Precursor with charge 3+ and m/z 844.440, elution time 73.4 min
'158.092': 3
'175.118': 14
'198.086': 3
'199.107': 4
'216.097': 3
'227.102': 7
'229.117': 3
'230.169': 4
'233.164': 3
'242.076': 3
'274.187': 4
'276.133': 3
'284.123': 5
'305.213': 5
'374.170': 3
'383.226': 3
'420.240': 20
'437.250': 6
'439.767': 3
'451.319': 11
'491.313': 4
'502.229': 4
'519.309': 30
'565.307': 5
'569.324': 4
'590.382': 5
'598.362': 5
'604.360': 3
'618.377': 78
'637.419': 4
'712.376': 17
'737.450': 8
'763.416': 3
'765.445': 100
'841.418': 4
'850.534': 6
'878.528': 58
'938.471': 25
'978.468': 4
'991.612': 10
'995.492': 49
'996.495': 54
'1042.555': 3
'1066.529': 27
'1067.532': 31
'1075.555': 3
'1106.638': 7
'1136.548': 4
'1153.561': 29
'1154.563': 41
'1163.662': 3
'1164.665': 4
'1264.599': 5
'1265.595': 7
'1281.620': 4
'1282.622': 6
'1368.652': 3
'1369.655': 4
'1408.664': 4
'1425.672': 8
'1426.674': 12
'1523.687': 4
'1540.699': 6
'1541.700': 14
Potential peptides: {"[+304.2071]-DVVFLIDGSQSAGPEFQYVR": 0.99}
Elemental formula: C109[13C]7H176N26[15N]2O35
Theoretical neutral mass: 2530.3028 Da
Matched intensity: 90%
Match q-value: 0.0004
Source protein: Collagen alpha-3(VI) chain (COL6A3, P12111)
Protein's organism: Homo sapiens
Measured neutral mass: 2530.298 Da
Order not fixed by the main ion series: none
Peak annotations:
'158.092': 3 (y1-NH3)
'175.118': 14 (y1)
'198.086': 3 (int SQ-H2O)
'199.107': 4 (int PE-CO)
'216.097': 3 (int SQ)
'227.102': 7 (int PE)
'229.117': 3 (int ID)
'230.169': 4 (unknown)
'233.164': 3 (unknown)
'242.076': 3 (unknown)
'274.187': 4 (y2)
'276.133': 3 (int FQ)
'284.123': 5 (int GPE)
'305.213': 5 (cleaved tag)
'374.170': 3 (int PEF)
'383.226': 3 (unknown)
'420.240': 20 (b1)
'437.250': 6 (y3)
'439.767': 3 (unknown)
'451.319': 11 (unknown)
'491.313': 4 (a2)
'502.229': 4 (int PEFQ)
'519.309': 30 (b2)
'565.307': 5 (y4)
'569.324': 4 (unknown)
'590.382': 5 (a3)
'598.362': 5 (unknown)
'604.360': 3 (unknown)
'618.377': 78 (b3)
'637.419': 4 (unknown)
'712.376': 17 (y5)
'737.450': 8 (a4)
'763.416': 3 (unknown)
'765.445': 100 (b4)
'841.418': 4 (y6)
'850.534': 6 (a5)
'878.528': 58 (b5)
'938.471': 25 (y7)
'978.468': 4 (y8-NH3)
'991.612': 10 (b6)
'995.492': 49 (y8)
'996.495': 54 (y8 M+1)
'1042.555': 3 (unknown)
'1066.529': 27 (y9)
'1067.532': 31 (y9 M+1)
'1075.555': 3 (unknown)
'1106.638': 7 (b7)
'1136.548': 4 (unknown)
'1153.561': 29 (y10)
'1154.563': 41 (y10 M+1)
'1163.662': 3 (b8)
'1164.665': 4 (unknown)
'1264.599': 5 (y11-NH3)
'1265.595': 7 (y11-NH3 M+1)
'1281.620': 4 (y11)
'1282.622': 6 (y11 M+1)
'1368.652': 3 (y12)
'1369.655': 4 (y12 M+1)
'1408.664': 4 (unknown)
'1425.672': 8 (y13)
'1426.674': 12 (y13 M+1)
'1523.687': 4 (unknown)
'1540.699': 6 (y14)
'1541.700': 14 (unknown)

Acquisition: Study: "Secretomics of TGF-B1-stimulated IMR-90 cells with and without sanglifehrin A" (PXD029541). This one is from Homo sapiens. Sample conditions: strain: IMR-90; material: lung fibroblast culture supernatant (secretome); method: TMT multiplexed, Orbitrap Fusion Lumos; extract: tryptic peptides. enzyme=trypsin.